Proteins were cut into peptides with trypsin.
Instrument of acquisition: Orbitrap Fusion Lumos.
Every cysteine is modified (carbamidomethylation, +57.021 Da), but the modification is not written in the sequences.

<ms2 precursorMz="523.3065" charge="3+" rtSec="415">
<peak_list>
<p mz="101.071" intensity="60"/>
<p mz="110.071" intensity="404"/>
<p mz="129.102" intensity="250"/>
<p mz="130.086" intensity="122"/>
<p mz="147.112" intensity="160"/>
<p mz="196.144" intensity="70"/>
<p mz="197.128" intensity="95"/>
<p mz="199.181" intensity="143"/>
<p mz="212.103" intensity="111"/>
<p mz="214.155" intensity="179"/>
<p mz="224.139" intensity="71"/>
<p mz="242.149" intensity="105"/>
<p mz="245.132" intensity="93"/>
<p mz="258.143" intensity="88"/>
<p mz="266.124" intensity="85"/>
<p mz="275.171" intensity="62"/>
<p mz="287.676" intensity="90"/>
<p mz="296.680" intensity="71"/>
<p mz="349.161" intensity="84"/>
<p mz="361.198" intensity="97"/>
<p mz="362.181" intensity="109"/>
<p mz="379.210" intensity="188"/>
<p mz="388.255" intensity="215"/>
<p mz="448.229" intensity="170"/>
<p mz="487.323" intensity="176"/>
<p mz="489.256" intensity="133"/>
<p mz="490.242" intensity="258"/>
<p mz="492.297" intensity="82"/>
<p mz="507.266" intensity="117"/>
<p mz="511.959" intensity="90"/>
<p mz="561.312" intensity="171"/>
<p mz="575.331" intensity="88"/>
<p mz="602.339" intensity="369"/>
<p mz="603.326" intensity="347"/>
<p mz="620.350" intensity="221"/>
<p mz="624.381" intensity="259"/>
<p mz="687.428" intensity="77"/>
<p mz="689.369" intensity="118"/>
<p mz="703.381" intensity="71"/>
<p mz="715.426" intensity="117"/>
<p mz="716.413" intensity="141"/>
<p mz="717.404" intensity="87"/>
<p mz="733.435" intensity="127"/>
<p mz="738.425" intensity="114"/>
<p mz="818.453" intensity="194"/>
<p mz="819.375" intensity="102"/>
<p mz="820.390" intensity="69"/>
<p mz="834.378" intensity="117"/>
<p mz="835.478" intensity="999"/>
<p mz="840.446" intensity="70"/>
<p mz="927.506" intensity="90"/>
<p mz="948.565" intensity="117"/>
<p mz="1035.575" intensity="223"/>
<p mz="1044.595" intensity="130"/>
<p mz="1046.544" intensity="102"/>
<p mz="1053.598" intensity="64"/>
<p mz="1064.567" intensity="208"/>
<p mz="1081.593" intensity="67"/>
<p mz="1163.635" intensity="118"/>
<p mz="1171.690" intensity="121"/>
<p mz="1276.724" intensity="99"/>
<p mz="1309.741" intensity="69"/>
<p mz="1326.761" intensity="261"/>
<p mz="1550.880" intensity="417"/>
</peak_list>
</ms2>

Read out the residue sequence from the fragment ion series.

The precursor at m/z 523.3065 with charge 3+ has a neutral mass of 1566.898 Da.

Starting from water plus a proton (19.018), the y series reads from the C-terminus:
y1 147.112: +128.094 = K
y2 275.171: +128.059 = Q
y3 388.255: +113.084 = L/I
y4 487.323: +99.068 = V
y5 624.381: +137.058 = H
y6 738.425: +114.044 = N
y7 835.478: +97.053 = P
y8 948.565: +113.087 = L/I
y? 1326.761: +378.196 = a stretch of undetermined residues
Remaining mass between the last y ion and MH+: 241.14 = possibly L/I + Q (order not shown)

For the b series, read from the N-terminus and start from a proton (1.007):
b2 242.149: +241.142 = possibly L/I + Q (order not shown)
b3 379.210: +137.061 = H
b4 507.266: +128.056 = Q
b5 620.350: +113.084 = L/I
b6 733.435: +113.085 = L/I
b? 1081.593: +348.158 = a stretch of undetermined residues

What the steps support is [241.142]HQLLPNHVLQK; they leave the rest open. Mass does not tell L from I, so L stands for either.

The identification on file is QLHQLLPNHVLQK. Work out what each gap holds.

241.142 Da is QL, whose residues add up to 241.143.
Total: 1566.899 Da calculated, 1566.898 Da from the precursor.

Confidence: 99%
Annotated peaks:
- 101.071: a1
- 110.071: imm(H)
- 129.102: y1-H2O
- 130.086: y1-NH3
- 147.112: y1
- 212.103: int PN
- 214.155: a2
- 224.139: b2-H2O
- 242.149: b2
- 245.132: b4-H2O^2
- 258.143: y2-NH3
- 266.124: int HQ
- 275.171: y2
- 349.161: int PNH
- 361.198: b3-H2O
- 362.181: b3-NH3
- 379.210: b3
- 388.255: y3
- 448.229: int PNHV
- 487.323: y4
- 489.256: b4-H2O
- 490.242: b4-NH3
- 507.266: b4
- 561.312: int PNHVL
- 602.339: b5-H2O
- 603.326: b5-NH3
- 620.350: b5
- 624.381: y5
- 689.369: int PNHVLQ
- 715.426: b6-H2O
- 716.413: b6-NH3
- 733.435: b6
- 738.425: y6
- 818.453: y7-NH3
- 835.478: y7
- 927.506: b8-NH3
- 948.565: y8
- 1053.598: a9
- 1064.567: b9-NH3
- 1081.593: b9
- 1163.635: b10-NH3
- 1276.724: b11-NH3
- 1309.741: y11-NH3
- 1326.761: y11